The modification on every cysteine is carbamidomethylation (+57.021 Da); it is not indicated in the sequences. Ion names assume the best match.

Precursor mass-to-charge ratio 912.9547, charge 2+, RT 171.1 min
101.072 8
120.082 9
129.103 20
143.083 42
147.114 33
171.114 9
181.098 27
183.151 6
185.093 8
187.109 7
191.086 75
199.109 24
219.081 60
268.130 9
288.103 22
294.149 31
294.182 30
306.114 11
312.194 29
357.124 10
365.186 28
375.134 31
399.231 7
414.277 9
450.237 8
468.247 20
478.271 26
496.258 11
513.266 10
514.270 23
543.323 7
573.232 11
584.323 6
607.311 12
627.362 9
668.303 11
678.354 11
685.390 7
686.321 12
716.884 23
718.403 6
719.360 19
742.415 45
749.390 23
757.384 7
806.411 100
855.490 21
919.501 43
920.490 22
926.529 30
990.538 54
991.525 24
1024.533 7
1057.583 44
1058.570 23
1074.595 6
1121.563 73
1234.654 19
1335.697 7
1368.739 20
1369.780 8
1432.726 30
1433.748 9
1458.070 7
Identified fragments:
- 147.114: y1
- 294.149: y2
- 365.186: y3
- 478.271: y4
- 607.311: y5
- 678.354: y6
- 749.390: y7
- 806.411: y8
- 919.501: y9
- 990.538: y10
- 1121.563: y11
- 1234.654: y12
- 1335.697: y13
- 716.884: y14(2+)
- 219.081: b2
- 306.114: b3
- 129.103: y1-18
- 685.390: y7-64
- 742.415: y8-64
- 926.529: y10-64
- 1057.583: y11-64
- 288.103: b3-18
- 375.134: b4-18
- 573.232: b6-18
- 686.321: b7-18
- 191.086: a2
- 143.083: AA internal
- 171.114: IG internal
- 181.098: PT-18 internal
- 185.093: SP internal
- 199.109: PT internal
- 294.182: PTI-18 internal
- 312.194: PTI internal
- 514.270: PTIMA internal
Candidate sequences:
#1 SMSSPTIMAIGAAELAM(ox)K: very high, 99%
Theoretical neutral mass: 1823.8831 Da
Precursor mass error: +6.4 ppm
Neutral mass: 1823.895 Da
Stretches of unproven order: S1-M2

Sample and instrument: The sample under study is from Homo sapiens. Sample details: method: Q Exactive, LC-MS/MS. Protein cleavage by trypsin. Fragmentation type: HCD.